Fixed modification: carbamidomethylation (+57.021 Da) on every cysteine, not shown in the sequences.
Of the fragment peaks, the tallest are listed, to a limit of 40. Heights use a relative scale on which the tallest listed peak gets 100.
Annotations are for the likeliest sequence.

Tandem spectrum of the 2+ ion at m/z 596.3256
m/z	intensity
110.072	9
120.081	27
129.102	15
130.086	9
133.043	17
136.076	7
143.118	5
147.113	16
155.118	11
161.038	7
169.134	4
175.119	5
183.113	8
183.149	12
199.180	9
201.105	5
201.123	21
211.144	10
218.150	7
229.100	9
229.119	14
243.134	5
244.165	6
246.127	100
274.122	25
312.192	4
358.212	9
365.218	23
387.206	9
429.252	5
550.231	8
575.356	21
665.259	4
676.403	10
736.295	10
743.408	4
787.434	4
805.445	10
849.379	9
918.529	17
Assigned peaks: {"y1": 147.113, "y2": 218.150, "y3": 365.218, "y5": 575.356, "y6": 676.403, "y7": 805.445, "y8": 918.529, "b2": 274.122, "b3": 387.206, "y1-H2O": 129.102, "y1-NH3": 130.086, "y2-NH3": 201.123, "y7-H2O": 787.434, "a1": 133.043, "a2": 246.127, "int(PI-CO)": 183.149, "int(PI)": 211.144, "int(LE)": 243.134, "int(TPI)": 312.192, "int(PIF)": 358.212, "int(PIFA)": 429.252, "imm. F": 120.081}
Call: CLLETPIFAK
Posterior probability: 99%
Chemical formula: C55H90N12O15S
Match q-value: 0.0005

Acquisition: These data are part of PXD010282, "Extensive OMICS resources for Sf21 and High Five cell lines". The study covers Spodoptera frugiperda and Trichoplusia ni. The digesting enzyme was trypsin. The peak lists were processed by MaxQuant, which moves fragments of known charge to their 1+ m/z.